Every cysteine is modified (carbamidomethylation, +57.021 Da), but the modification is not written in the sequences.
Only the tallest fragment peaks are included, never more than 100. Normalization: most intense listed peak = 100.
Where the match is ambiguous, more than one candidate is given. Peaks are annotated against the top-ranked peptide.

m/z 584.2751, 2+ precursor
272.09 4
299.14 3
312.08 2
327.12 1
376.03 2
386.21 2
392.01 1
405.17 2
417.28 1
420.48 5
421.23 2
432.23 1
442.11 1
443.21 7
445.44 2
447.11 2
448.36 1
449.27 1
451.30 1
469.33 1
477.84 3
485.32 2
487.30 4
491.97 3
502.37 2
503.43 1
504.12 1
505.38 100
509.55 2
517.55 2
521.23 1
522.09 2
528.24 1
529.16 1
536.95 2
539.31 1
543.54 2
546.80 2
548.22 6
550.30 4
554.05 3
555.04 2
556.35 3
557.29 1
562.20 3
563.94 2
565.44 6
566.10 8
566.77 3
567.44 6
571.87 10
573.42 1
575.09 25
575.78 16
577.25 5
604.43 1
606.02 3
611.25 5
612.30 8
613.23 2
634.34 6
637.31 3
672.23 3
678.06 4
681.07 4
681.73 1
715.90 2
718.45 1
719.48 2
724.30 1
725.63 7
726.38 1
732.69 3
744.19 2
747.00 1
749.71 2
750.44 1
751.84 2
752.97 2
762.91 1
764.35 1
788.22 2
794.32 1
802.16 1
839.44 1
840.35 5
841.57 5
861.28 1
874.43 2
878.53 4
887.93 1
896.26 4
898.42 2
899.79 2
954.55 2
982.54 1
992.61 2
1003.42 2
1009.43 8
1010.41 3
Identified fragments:
505.38 → y(8)++
575.09 → precursor-H2O++
1009.43 → y(8)+
634.34 → y(5)+
272.09 → y(2)+
487.30 → y(4)+
896.26 → b(8)+
1010.41 → y(8)+ iso1
386.21 → y(3)+
Best hit: GTPYDFTNPR, 99%
Matched intensity: 39%
Taxon: Ceratopteris richardii
Order not shown by the fragments: G1-T2, P3-D5, P9-R10

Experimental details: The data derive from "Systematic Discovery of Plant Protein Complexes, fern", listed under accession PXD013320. Sample from Ceratopteris richardii. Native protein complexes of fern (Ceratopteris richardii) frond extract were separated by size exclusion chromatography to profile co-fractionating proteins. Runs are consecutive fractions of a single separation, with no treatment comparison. Sample details: run type: fraction series; material: frond extract; extract: native extract, size exclusion chromatography. Cleaved with trypsin. The mass spectrometer used for acquisition was Orbitrap Fusion. Low-resolution MS/MS; allow 0.5 m/z on fragment masses.